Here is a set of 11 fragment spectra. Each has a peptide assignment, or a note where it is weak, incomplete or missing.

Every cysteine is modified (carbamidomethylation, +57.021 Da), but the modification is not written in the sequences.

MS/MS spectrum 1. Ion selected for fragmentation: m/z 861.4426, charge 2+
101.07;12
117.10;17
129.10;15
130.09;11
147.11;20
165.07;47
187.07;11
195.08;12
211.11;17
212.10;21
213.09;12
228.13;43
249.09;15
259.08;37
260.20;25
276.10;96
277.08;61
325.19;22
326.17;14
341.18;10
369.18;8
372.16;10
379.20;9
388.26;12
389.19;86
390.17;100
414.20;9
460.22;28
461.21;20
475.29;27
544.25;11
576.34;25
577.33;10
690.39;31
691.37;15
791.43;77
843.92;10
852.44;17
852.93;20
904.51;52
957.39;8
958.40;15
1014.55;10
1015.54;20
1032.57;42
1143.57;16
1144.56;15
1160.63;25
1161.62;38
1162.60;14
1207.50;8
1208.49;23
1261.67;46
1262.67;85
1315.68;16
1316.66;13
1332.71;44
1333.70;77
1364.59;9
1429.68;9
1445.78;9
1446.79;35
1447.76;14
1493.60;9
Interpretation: M(ox)QLATQ(deam)QLTNTSQLK
Certainty: 0.70
Other candidates: M(ox)Q(deam)LATQQLTNTSQLK (prob. 0.05)
Observed mass: 1720.871 Da
Interpreted peaks for the leading candidate: 101.07 imm. Q, 129.10 y1-H2O, 130.09 y1-NH3, 147.11 y1, 212.10 b2-CH4SO, 259.08 b2-NH3, 260.20 y2, 276.10 b2, 325.19 b3-CH4SO, 372.16 b3-NH3, 388.26 y3, 389.19 b3, 460.22 b4, 475.29 y4, 544.25 b5-NH3, 576.34 y5, 690.39 y6, 791.43 y7, 852.44 p-H2O^2, 852.93 p-NH3^2, 904.51 y8, 1014.55 y9-H2O, 1015.54 y9-NH3, 1032.57 y9, 1161.62 y10, 1262.67 y11, 1315.68 y12-H2O, 1316.66 y12-NH3, 1333.70 y12, 1446.79 y13

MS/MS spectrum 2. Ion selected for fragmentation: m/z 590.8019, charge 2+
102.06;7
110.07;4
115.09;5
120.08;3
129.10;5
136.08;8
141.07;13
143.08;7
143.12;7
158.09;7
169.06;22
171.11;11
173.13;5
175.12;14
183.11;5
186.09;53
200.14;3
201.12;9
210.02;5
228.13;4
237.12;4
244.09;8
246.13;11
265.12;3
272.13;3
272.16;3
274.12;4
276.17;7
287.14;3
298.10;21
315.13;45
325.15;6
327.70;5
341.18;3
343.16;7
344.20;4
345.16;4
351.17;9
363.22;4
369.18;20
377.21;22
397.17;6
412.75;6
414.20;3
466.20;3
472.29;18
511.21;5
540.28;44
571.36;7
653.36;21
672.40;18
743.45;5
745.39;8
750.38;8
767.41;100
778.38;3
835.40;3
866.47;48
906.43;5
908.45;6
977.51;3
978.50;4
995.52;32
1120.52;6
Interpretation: ANEVNLYTTR
Certainty: 0.99
Other candidates: none in contention
Protein's organism: Burkholderia thailandensis; Observed mass: 1179.589 Da; Order not shown by the fragments: A1-N2
Interpreted peaks: 102.06 imm. E, 136.08 imm. Y, 158.09 a2, 169.06 b2-NH3, 175.12 y1, 186.09 b2, 200.14 NL-CO internal, 228.13 NL internal, 237.12 YT-CO internal, 244.09 NE internal, 265.12 YT internal, 276.17 y2, 287.14 a3, 298.10 b3-NH3, 315.13 b3, 325.15 NEV-H2O internal, 343.16 NEV internal, 377.21 y3, 397.17 b4-NH3, 414.20 b4, 511.21 b5-NH3, 540.28 y4, 653.36 y5, 750.38 y6-NH3, 767.41 y6, 866.47 y7, 977.51 y8-H2O, 978.50 y8-NH3, 995.52 y8

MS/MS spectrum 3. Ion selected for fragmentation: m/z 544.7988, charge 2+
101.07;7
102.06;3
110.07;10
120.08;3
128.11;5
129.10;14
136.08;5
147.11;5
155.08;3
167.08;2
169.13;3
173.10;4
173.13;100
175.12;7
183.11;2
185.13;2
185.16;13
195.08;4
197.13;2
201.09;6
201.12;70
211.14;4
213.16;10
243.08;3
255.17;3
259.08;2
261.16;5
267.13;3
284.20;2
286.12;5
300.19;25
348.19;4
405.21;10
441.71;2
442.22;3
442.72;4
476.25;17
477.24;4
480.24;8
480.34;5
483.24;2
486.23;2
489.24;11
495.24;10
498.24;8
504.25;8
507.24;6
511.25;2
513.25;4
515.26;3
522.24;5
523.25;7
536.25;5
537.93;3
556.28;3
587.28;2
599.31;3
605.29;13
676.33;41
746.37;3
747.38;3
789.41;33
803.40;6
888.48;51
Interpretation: TVVLAEAGSNK
Certainty: 0.90
Other candidates: none in contention
Protein's organism: Burkholderia thailandensis; Observed mass: 1087.583 Da; Order not shown by the fragments: T1-V2
Interpreted peaks: 102.06 imm. E, 129.10 y1-H2O, 147.11 y1, 173.13 a2, 183.11 b2-H2O, 185.13 LA internal, 185.16 VL-CO internal, 201.09 AE internal, 201.12 b2, 213.16 VL internal, 261.16 y2, 284.20 VLA internal, 300.19 b3, 348.19 y3, 405.21 y4, 476.25 y5, 587.28 y6-H2O, 605.29 y6, 676.33 y7, 789.41 y8, 888.48 y9

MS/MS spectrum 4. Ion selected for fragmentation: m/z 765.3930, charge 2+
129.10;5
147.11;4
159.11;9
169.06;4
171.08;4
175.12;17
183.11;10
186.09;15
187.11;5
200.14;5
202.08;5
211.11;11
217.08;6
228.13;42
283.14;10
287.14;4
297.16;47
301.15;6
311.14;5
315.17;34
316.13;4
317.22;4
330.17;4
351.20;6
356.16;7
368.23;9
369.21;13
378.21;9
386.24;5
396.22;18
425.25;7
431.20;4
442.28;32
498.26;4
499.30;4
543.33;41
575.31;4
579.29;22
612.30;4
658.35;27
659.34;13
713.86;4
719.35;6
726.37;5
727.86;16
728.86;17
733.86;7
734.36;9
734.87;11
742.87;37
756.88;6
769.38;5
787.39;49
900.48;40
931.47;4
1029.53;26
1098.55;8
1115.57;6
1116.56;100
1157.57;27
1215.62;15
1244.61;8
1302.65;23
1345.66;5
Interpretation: LNSVSELQ(deam)DTPAVR
Certainty: 0.99
Other candidates: none in contention
Protein's organism: Burkholderia thailandensis; Observed mass: 1528.771 Da; Order not shown by the fragments: L1-N2, P11-V13
Interpreted peaks: 159.11 SV-CO internal, 175.12 y1, 187.11 SV internal, 200.14 a2, 202.08 NS internal, 211.11 b2-NH3, 217.08 SE internal, 228.13 b2, 283.14 NSV-H2O internal, 297.16 b3-H2O, 301.15 NSV internal, 315.17 b3, 330.17 SEL internal, 369.21 TPAV internal, 396.22 b4-H2O, 425.25 y4-NH3, 442.28 y4, 543.33 y5, 612.30 b6-H2O, 658.35 y6, 726.37 b7-NH3, 756.88 p-NH3^2, 769.38 y7-H2O, 787.39 y7, 900.48 y8, 1029.53 y9, 1098.55 y10-H2O, 1116.56 y10, 1215.62 y11, 1302.65 y12

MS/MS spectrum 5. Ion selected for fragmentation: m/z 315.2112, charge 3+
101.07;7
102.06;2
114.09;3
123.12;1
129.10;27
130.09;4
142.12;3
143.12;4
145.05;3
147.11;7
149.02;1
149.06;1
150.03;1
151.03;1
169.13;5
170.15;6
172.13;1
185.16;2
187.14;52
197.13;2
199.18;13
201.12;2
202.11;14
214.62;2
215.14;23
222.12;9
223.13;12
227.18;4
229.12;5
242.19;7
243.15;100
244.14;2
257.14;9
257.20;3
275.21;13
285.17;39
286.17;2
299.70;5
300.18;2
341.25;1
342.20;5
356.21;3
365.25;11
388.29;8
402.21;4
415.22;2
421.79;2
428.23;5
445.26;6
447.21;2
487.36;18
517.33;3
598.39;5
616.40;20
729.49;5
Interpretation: TLLEVIKK
Certainty: 0.99
Other candidates: none in contention
Protein's organism: Burkholderia thailandensis; Observed mass: 942.612 Da; Order not shown by the fragments: none
Interpreted peaks: 102.06 imm. E, 129.10 y1-H2O, 130.09 y1-NH3, 147.11 y1, 187.14 a2, 197.13 b2-H2O, 215.14 b2, 257.20 y2-H2O, 275.21 y2, 299.70 y5-H2O^2, 342.20 LEV internal, 365.25 y6^2, 388.29 y3, 421.79 y7^2, 487.36 y4, 598.39 y5-H2O, 616.40 y5, 729.49 y6

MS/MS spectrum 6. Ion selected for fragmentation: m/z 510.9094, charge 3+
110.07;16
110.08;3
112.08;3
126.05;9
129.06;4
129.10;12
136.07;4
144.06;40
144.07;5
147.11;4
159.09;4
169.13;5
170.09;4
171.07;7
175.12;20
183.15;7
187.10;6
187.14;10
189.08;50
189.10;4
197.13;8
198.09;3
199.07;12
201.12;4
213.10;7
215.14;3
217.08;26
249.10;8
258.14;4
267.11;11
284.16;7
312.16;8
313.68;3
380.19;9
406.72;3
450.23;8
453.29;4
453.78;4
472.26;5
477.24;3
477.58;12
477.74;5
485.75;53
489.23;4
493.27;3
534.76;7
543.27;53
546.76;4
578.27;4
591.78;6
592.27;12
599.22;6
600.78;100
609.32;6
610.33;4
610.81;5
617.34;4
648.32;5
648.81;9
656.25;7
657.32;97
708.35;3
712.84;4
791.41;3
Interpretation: DTLDDASWHASRR with an M+1 precursor
Certainty: 0.99
Other candidates: none in contention
Protein's organism: Burkholderia thailandensis; Observed mass: 1529.706 Da (M+1 peak); Order not shown by the fragments: D1-T2, H9-R12
Interpreted peaks: 110.07 imm. H, 159.09 imm. W, 175.12 y1, 189.08 a2, 199.07 b2-H2O, 201.12 y3-NH3^2, 217.08 b2, 312.16 b3-H2O, 313.68 y5^2, 406.72 y6^2, 450.23 y7^2, 472.26 y4-NH3, 477.24 y8-NH3^2, 477.74 y8-NH3^2 13C, 485.75 y8^2, 534.76 y9-NH3^2, 543.27 y9^2, 591.78 y10-H2O^2, 592.27 y10-NH3^2, 600.78 y10^2, 609.32 y5-NH3, 648.32 y11-H2O^2, 648.81 y11-NH3^2, 657.32 y11^2

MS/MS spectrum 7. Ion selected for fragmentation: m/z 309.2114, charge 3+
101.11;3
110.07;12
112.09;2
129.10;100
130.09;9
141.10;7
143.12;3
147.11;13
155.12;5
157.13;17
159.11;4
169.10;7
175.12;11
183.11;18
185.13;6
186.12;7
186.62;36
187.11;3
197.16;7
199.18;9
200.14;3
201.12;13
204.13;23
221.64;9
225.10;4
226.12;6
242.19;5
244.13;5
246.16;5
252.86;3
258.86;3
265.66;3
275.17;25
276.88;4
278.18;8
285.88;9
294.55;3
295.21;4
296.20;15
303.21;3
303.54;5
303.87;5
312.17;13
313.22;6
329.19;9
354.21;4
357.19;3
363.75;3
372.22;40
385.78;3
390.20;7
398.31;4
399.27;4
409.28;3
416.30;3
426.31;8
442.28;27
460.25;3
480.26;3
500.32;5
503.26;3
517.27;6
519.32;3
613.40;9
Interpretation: KAILKPAGK
Certainty: 0.99
Other candidates: none in contention
Protein's organism: Burkholderia thailandensis; Observed mass: 924.612 Da; Order not shown by the fragments: none
Interpreted peaks: 101.11 a1, 129.10 y1-H2O, 130.09 y1-NH3, 147.11 y1, 183.11 b2-NH3, 186.12 y2-H2O, 186.62 y4^2, 187.11 y2-NH3, 200.14 b2, 204.13 y2, 226.12 PAG internal, 275.17 y3, 295.21 b3-H2O, 296.20 b3-NH3, 303.54 p-NH3^3, 303.87 p-NH3^3 13C, 313.22 b3, 354.21 y4-H2O, 363.75 y7^2, 372.22 y4, 398.31 a4, 399.27 y8^2, 409.28 b4-NH3, 426.31 b4, 500.32 y5, 613.40 y6

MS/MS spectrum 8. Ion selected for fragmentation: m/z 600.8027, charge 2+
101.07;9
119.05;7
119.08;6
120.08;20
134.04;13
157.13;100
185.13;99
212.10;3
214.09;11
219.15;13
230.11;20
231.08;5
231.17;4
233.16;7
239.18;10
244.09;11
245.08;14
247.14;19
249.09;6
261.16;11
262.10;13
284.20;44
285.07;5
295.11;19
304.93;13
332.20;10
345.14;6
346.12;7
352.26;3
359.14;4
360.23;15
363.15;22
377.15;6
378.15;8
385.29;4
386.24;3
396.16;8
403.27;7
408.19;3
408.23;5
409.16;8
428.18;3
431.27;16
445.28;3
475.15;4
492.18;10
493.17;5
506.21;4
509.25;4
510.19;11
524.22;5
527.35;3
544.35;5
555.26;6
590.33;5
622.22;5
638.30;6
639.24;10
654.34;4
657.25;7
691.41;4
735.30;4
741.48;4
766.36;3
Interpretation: AIVFLFM(ox)TQD
Certainty: 0.99
Other candidates: none in contention
Protein's organism: Burkholderia thailandensis; Observed mass: 1199.591 Da; Order not shown by the fragments: A1-I2
Interpreted peaks: 101.07 imm. Q, 120.08 imm. F, 134.04 y1, 157.13 a2, 185.13 b2, 212.10 TQ-H2O internal, 219.15 VF-CO internal, 230.11 TQ internal, 231.08 M(ox)T-H2O internal, 233.16 FL-CO internal, 244.09 y2-H2O, 245.08 y2-NH3, 247.14 VF internal, 249.09 M(ox)T internal, 261.16 FL internal, 262.10 y2, 284.20 b3, 295.11 FM(ox) internal, 345.14 y3-H2O, 346.12 y3-NH3, 359.14 M(ox)TQ-H2O internal, 360.23 IVF internal, 363.15 y3, 377.15 M(ox)TQ internal, 396.16 FM(ox)T internal, 403.27 a4, 431.27 b4, 492.18 y4-H2O, 510.19 y4, 524.22 FM(ox)TQ internal, 544.35 b5, 555.26 FLFM(ox) internal, 639.24 y5-H2O, 657.25 y5, 691.41 b6

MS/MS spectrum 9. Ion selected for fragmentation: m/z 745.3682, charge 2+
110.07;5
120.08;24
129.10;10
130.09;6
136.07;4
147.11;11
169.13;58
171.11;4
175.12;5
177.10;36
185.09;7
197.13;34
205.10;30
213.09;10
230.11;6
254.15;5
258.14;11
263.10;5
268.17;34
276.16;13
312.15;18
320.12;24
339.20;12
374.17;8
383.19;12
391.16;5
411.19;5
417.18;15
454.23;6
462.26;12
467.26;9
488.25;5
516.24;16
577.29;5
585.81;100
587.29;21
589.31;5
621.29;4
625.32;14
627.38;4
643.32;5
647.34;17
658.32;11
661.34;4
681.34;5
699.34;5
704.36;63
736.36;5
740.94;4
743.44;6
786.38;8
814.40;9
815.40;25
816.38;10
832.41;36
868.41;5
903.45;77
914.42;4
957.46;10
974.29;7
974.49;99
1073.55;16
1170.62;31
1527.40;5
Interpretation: GFDPVAAQGGGASVEK
Certainty: 0.99
Other candidates: none in contention
Protein's organism: Burkholderia thailandensis; Observed mass: 1488.722 Da; Order not shown by the fragments: G1-F2, G10-A12, S13-V14
Interpreted peaks: 120.08 imm. F, 129.10 y1-H2O, 130.09 y1-NH3, 147.11 y1, 169.13 PV-CO internal, 171.11 VA internal, 177.10 a2, 185.09 DP-CO internal, 197.13 PV internal, 205.10 b2, 213.09 DP internal, 258.14 y2-H2O, 263.10 FD internal, 268.17 PVA internal, 276.16 y2, 312.15 DPV internal, 320.12 b3, 339.20 PVAA internal, 383.19 DPVA internal, 417.18 b4, 462.26 y4, 467.26 PVAAQ internal, 488.25 a5, 516.24 b5, 577.29 y13-NH3^2, 585.81 y13^2, 587.29 b6, 643.32 y14^2, 647.34 y7, 658.32 b7, 704.36 y8, 736.36 p-H2O^2, 786.38 b8, 814.40 y9-H2O, 815.40 y9-NH3, 832.41 y9, 903.45 y10, 974.49 y11, 1073.55 y12, 1170.62 y13

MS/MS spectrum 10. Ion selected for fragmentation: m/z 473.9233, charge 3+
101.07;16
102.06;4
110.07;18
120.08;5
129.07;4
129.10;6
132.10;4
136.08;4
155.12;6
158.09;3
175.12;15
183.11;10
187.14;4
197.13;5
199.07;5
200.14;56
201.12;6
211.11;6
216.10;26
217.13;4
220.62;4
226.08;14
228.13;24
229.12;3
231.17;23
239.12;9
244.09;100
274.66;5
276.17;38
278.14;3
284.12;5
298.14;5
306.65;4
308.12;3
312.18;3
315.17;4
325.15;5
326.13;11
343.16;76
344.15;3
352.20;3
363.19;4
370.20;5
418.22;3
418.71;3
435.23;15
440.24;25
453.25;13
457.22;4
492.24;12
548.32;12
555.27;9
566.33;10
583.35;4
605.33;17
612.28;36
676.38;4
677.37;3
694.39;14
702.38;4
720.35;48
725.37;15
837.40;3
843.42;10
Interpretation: HTLTLQLGDGAHR with an M+1 precursor
Certainty: 0.99
Other candidates: none in contention
Protein's organism: Burkholderia thailandensis; Observed mass: 1418.748 Da (M+1 peak); Order not shown by the fragments: H1-T2, G10-A11
Interpreted peaks: 101.07 imm. Q, 110.07 imm. H, 158.09 y1-NH3, 175.12 y1, 220.62 y4^2, 239.12 b2, 244.09 DGA internal, 274.66 b5-H2O^2, 278.14 y5^2, 306.65 y6^2, 312.18 y2, 343.16 LGDG internal, 352.20 b3, 363.19 y7^2, 418.22 y8-H2O^2, 418.71 y8-NH3^2, 435.23 b4-H2O, 440.24 y4, 453.25 b4, 548.32 b5-H2O, 555.27 y5, 566.33 b5, 612.28 y6, 676.38 b6-H2O, 694.39 b6, 725.37 y7

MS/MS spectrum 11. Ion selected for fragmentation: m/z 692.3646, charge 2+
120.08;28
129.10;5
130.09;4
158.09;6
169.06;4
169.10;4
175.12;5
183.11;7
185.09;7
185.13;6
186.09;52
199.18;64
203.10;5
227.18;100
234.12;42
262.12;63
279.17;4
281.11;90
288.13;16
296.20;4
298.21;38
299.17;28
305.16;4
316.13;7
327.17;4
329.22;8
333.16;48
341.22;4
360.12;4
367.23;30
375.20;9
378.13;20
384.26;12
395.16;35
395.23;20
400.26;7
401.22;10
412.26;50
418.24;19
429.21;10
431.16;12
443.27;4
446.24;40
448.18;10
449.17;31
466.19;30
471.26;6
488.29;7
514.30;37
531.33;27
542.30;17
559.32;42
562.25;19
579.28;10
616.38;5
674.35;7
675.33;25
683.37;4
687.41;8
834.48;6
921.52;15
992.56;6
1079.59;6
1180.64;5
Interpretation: TTTSASFASGLALR with an M+1 precursor
Certainty: 0.85
Other candidates: none in contention
Protein's organism: Burkholderia thailandensis; Observed mass: 1382.715 Da (M+1 peak); Order not shown by the fragments: S9-L13
Interpreted peaks: 120.08 imm. F, 158.09 y1-NH3, 175.12 y1, 185.09 b2-H2O, 203.10 b2, 616.38 y6, 683.37 p-NH3^2, 687.41 y7, 834.48 y8, 921.52 y9, 992.56 y10, 1079.59 y11, 1180.64 y12

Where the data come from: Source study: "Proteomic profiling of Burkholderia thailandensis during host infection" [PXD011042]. Species listed for the study: Homo sapiens and Burkholderia thailandensis. The protease used was trypsin. Source instrument: Q Exactive.